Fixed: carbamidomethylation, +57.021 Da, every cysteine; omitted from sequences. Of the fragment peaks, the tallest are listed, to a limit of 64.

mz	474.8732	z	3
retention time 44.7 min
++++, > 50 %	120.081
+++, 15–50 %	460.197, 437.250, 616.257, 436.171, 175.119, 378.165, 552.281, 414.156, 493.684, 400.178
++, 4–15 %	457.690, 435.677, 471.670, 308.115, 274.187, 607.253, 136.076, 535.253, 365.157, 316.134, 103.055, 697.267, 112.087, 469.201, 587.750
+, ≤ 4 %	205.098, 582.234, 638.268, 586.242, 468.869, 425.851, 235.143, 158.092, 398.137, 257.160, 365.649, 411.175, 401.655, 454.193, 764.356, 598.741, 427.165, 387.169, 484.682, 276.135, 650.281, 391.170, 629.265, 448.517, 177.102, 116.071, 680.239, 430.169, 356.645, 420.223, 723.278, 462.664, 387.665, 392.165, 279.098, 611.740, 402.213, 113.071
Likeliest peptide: FGAMLTPDDYVR + a calcium ion in place of two protons (+37.947 Da) (site open)
Reliability: fairly high
Organism: Caulobacter vibrioides
Precursor neutral mass: 1421.598 Da
Explained peaks: 175.119 (y1); 274.187 (y2); 437.250 (y3); 552.281 (y4); 401.655 (y6++); 638.268 (y11++); 425.851 (y11+++); 205.098 (b2); 276.135 (b3); 158.092 (y1-NH3); 257.160 (y2-NH3); 420.223 (y3-NH3); 535.253 (y4-NH3); 629.265 (y11-H2O++); 177.102 (a2); 468.869 (prec-H2O+++); 469.201 (prec-NH3+++); 279.098 (internal-DY); 378.165 (internal-DYV); 112.087 (R-NH3 immonium); 120.081 (F immonium); 136.076 (Y immonium)

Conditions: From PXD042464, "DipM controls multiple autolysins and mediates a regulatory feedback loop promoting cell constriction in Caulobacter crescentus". This sample is of Caulobacter vibrioides origin. Protein cleavage by trypsin. Mass spectrometer Q Exactive Plus, fragmentation HCD.